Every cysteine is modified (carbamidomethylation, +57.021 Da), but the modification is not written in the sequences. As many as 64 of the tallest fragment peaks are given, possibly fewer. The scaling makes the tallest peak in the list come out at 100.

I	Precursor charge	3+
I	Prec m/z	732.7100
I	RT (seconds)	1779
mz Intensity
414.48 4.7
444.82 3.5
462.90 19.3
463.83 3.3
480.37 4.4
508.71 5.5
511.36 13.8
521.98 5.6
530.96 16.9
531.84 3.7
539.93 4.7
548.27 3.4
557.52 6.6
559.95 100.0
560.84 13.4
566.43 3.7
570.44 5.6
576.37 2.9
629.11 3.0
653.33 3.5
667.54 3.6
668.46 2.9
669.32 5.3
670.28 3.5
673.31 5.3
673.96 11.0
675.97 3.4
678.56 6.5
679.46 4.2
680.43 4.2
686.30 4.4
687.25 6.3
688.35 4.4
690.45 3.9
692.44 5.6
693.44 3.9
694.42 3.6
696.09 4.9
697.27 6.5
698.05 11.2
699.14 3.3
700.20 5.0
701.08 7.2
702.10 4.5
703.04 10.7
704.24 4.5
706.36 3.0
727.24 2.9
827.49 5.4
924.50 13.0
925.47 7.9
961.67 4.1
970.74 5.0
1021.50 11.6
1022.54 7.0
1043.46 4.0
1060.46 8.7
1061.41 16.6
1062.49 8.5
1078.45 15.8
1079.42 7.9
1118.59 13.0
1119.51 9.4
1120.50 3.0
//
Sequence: QQQQQQHATPPPPPTVASQK
Confidence in the match: 90%
Bonds covered: 4 of 19
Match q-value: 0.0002
Protein's organism: Trypanosoma cruzi
Order not fixed by the main ion series: Q1-T9, P13-K20
Ion assignments:
827.49: y8
924.50: y9
462.90: y9^2
1021.50: y10
511.36: y10^2
1118.59: y11
559.95: y11^2
1078.45: b9
1060.46: b9-H2O
1061.41: b9-NH3
925.47: y9 M+1
1022.54: y10 M+1
1062.49: b9-NH3 M+1
1079.42: b9 M+1
1119.51: y11 M+1

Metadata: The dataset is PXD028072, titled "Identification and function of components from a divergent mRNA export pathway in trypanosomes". The sample comes from Trypanosoma cruzi Dm28c. Sample details: strain: Dm28c; genotype: wild type. Cleavage enzyme: trypsin. The measurements were made on LTQ Orbitrap XL ETD. Fragment tolerance: 0.5 m/z.